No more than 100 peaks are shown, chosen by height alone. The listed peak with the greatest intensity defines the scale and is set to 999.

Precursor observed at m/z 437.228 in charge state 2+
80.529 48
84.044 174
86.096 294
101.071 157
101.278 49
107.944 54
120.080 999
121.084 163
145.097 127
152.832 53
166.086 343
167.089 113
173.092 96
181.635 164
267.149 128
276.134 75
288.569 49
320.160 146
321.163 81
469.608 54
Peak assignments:
m/z 120.080: imm F
m/z 166.086: y1
m/z 86.096: imm L/I
m/z 84.044: imm Q-NH3
m/z 121.084: imm F isotope
m/z 101.071: imm Q
m/z 320.160: b3
m/z 145.097: a2
m/z 167.089: y1 isotope
m/z 173.092: b2
m/z 276.134: internal FQ
Peptide call: TAFFQLF 0.75

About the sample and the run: organism=Arabidopsis thaliana. Digest: trypsin. Acquisition: HCD on Orbitrap Fusion.